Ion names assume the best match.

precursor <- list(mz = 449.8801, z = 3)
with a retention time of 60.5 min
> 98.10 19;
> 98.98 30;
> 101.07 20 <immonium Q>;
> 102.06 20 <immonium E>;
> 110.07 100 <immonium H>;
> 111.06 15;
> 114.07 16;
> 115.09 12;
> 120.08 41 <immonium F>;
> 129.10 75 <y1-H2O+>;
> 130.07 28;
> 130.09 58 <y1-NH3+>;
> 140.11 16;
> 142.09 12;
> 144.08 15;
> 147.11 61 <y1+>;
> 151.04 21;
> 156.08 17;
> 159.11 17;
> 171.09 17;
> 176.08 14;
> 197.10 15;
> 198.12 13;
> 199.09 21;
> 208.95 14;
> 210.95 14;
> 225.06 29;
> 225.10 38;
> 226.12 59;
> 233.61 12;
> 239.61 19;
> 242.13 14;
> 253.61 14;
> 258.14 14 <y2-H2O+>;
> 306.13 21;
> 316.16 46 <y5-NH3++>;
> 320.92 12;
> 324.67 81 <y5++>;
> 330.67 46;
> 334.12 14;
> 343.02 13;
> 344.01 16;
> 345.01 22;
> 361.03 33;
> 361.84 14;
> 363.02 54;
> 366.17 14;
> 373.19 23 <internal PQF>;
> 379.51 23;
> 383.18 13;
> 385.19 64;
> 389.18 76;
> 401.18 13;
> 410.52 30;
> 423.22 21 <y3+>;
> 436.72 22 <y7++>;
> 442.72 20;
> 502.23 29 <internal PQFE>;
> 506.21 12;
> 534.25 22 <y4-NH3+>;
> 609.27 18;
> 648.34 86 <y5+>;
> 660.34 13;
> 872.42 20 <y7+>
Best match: MASWSHPQFEK
ID confidence: 35%
Alternatives: n/a
Neutral mass: 1346.618 Da

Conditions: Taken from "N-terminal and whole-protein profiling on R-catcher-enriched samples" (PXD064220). The sample: organism: Homo sapiens; material: cell line lysate, R-catcher-enriched proteins; treatment: R-catcher pull-down (N-terminal arginylation binder); extract: whole-protein tryptic digest, high-pH RPLC fractionated; fraction: high-pH fraction 10. Proteolysis: trypsin. Tandem mass spectra were obtained on Q Exactive by means of HCD fragmentation.